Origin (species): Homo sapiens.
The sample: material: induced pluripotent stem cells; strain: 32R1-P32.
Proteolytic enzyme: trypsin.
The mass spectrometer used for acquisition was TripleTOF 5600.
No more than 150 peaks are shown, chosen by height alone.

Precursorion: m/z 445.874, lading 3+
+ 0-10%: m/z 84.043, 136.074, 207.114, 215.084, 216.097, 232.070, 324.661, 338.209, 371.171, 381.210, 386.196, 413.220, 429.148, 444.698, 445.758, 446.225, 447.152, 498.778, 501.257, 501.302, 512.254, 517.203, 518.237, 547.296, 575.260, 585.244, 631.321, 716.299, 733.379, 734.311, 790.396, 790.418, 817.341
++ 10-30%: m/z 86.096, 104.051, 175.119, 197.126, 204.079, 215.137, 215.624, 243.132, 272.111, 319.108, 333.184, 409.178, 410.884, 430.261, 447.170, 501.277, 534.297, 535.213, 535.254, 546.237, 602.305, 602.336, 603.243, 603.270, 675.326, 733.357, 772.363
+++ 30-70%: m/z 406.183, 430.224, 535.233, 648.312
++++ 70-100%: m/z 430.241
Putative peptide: C[Carbamidomethyl]ASQVGMTAPGTR
Certainty: secure
Mods: carbamidomethylation on C1
Calculated monoisotopic mass: 1334.6071 Da
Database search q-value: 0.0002
From protein: Calponin-2 (CNN2, Q99439)
Position in protein: 215-227
Observed mass: 1334.600 Da
Peak identities:
84.043  imm. Q-NH3
104.051  imm. M
175.119  y1
204.079  a2
207.114  y4-NH3++
215.624  y4++
319.108  b3
333.184  y3
413.220  y4-NH3
429.148  b4-H2O
430.241  y4
501.277  y5
518.237  a5
546.237  b5
585.244  b6-H2O
602.336  y6
716.299  b7-H2O
733.357  y7
772.363  y8-H2O
790.396  y8
817.341  b8-H2O